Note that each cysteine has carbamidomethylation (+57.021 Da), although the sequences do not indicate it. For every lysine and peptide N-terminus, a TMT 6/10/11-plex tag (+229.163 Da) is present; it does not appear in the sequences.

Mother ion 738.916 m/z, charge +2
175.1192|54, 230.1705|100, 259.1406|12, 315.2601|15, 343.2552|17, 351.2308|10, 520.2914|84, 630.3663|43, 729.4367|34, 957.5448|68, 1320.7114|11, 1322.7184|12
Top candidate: LTGEVLDIMTR
ID confidence: confident
Modified residues: only the fixed ones | Formula: C61[13C]4H114N15[15N]O20S | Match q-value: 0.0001
Assigned peaks: 175.1192 = y1, 520.2914 = y4, 343.2552 = b1, 630.3663 = b4, 729.4367 = b5, 957.5448 = b7, 259.1406 = y2-NH3, 315.2601 = a1, 230.1705 = tag ion

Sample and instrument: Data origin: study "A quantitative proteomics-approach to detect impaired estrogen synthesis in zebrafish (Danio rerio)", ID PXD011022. Sample organism: Danio rerio. Digested with trypsin. Recorded on Q Exactive.